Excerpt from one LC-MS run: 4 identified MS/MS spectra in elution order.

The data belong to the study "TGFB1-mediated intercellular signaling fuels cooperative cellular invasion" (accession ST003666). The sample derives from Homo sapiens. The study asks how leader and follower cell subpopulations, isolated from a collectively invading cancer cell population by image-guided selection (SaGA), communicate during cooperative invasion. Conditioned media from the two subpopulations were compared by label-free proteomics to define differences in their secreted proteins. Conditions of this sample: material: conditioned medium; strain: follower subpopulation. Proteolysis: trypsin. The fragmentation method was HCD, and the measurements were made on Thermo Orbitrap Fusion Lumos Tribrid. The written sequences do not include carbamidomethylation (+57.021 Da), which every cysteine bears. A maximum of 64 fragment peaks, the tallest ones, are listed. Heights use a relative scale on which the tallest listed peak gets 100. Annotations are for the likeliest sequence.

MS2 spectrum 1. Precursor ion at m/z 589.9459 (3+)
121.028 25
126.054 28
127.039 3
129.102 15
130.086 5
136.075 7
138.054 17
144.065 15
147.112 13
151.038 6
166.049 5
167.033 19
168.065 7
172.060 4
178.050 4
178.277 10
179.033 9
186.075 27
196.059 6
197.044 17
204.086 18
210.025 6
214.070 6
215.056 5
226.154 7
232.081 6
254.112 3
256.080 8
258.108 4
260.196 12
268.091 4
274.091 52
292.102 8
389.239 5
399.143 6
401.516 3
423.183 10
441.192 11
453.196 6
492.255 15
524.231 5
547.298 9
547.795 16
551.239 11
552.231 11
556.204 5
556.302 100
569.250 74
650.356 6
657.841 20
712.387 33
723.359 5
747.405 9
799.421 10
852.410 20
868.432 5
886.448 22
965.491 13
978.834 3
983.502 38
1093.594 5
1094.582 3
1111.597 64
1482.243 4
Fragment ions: {"y1+ +K": 147.11, "y2+ +L": 260.20, "y3+ +E": 389.24, "y6+ +PPE": 712.39, "y7+ +S": 799.42, "y8+ +S": 886.45, "y9+ +P": 983.50, "y9++": 492.26, "b2+ +KP": 226.15, "b7+": 723.36, "b8+ +E": 852.41, "b9+ +L": 965.49, "y1-H2O+": 129.10, "y1-NH3+": 130.09, "y8-H2O+": 868.43, "oxonium HexNAc fragment": 138.05, "oxonium HexNAc fragment": 144.07, "oxonium HexNAc-2H2O": 168.07, "oxonium HexNAc-H2O": 186.08, "oxonium HexNAc": 204.09, "oxonium NeuAc-H2O": 274.09, "oxonium NeuAc": 292.10, "Y0++": 556.30, "Y1++": 657.84, "Y0+": 1111.60, "PPEE internal": 453.20}
Interpretation: KPSSPPEELK plus O-linked sugar of composition HexNAc1Hex1NeuAc1 (+656.228 Da), site not determined (prob. 90%)

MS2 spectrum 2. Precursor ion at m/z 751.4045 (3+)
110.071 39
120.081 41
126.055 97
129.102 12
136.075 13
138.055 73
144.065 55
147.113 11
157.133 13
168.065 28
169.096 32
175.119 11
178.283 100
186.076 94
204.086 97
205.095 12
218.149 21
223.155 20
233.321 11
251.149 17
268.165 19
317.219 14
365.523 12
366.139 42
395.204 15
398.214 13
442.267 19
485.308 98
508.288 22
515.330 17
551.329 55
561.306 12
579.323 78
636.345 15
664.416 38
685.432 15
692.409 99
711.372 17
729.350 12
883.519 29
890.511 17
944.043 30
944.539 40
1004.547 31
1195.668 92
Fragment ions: {"y1+ +K": 147.11, "y2+ +A": 218.15, "y3+ +V": 317.22, "y5+ +PA": 485.31, "y7+ +SL": 685.43, "y9+ +PT": 883.52, "y12+ +PTN": 1195.67, "b5+": 442.27, "b6+ +H": 579.32, "b7+ +L": 692.41, "b9+ +PT": 890.51, "b10+ +N": 1004.55, "y1-H2O+": 129.10, "b13-H2O++": 636.35, "a2+": 157.13, "a6+": 551.33, "a7+": 664.42, "oxonium HexNAc fragment": 138.06, "oxonium HexNAc fragment": 144.07, "oxonium HexNAc-2H2O": 168.07, "oxonium HexNAc-H2O": 186.08, "oxonium HexNAc": 204.09, "oxonium HexHexNAc": 366.14, "Y0++": 944.04, "PA internal": 169.10, "LH-CO internal": 223.16, "LH internal": 251.15, "PAV internal": 268.17, "GSLH internal": 395.20, "H immonium": 110.07, "Y0++ M+1": 944.54}
Interpretation: ALGSLHLPTNPTSLPAVAK and O-linked sugar of composition HexNAc1Hex1 (+365.132 Da), position not fixed by the fragments (prob. 90%)

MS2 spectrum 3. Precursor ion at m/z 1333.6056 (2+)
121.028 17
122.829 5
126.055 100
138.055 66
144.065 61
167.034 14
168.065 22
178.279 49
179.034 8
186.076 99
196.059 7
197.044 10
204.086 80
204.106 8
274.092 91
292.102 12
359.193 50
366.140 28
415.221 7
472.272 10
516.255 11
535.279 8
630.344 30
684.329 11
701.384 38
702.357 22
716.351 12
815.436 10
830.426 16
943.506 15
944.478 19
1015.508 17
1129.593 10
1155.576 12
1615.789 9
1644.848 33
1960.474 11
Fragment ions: {"y3+ +PDK": 359.19, "y4+ +I": 472.27, "y6+ +GT": 630.34, "y7+ +A": 701.38, "y8+ +E": 830.43, "y9+ +L": 943.51, "y10+ +W": 1129.59, "b4+": 415.22, "b6+ +TW": 702.36, "b7+ +L": 815.44, "b8+ +E": 944.48, "b9+ +A": 1015.51, "b6-H2O+": 684.33, "b11-H2O+": 1155.58, "oxonium HexNAc fragment": 138.06, "oxonium HexNAc fragment": 144.07, "oxonium HexNAc-2H2O": 168.07, "oxonium HexNAc-H2O": 186.08, "oxonium HexNAc": 204.09, "oxonium NeuAc-H2O": 274.09, "oxonium NeuAc": 292.10, "oxonium HexHexNAc": 366.14, "Y0+": 1644.85}
Interpretation: VVTDTWLEAGTIPDK with O-linked sugar of composition HexNAc2Hex2NeuAc1 (+1021.360 Da) (unlocalised) (prob. 90%)

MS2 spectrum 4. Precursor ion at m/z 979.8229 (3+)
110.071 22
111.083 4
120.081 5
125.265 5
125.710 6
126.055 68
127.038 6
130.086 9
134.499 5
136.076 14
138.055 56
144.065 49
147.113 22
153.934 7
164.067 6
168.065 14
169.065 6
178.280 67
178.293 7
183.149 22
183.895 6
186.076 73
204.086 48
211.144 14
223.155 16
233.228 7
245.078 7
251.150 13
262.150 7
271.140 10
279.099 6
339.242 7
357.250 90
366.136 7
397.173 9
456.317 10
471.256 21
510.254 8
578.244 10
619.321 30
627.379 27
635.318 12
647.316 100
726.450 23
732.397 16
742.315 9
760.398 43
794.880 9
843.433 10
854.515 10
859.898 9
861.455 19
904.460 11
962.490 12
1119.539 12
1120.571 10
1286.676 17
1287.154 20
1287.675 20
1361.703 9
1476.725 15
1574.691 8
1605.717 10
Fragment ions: {"y1+ +K": 147.11, "y3+ +PL": 357.25, "y4+ +V": 456.32, "y6+ +GN": 627.38, "y7+ +V": 726.45, "y8+ +Q": 854.52, "b2+ +YD": 279.10, "b5+ +LSR": 635.32, "b8+ +PTA": 904.46, "b10+ +SQ": 1119.54, "b13+ +LED": 1476.73, "b14+ +E": 1605.72, "y1-NH3+": 130.09, "y3-H2O+": 339.24, "y16-H2O++": 861.46, "oxonium HexNAc fragment": 138.06, "oxonium HexNAc fragment": 144.07, "oxonium HexNAc-2H2O": 168.07, "oxonium HexNAc-H2O": 186.08, "oxonium HexNAc": 204.09, "oxonium HexHexNAc": 366.14, "Y0++": 1286.68, "PL-CO internal": 183.15, "PL internal": 211.14, "ED internal": 245.08, "VGN internal": 271.14, "Y immonium": 136.08}
Interpretation: YDLSRPTASQLEDELQVGNVPLK + O-linked sugar of composition HexNAc1Hex1 (+365.132 Da) (site open) (prob. 90%)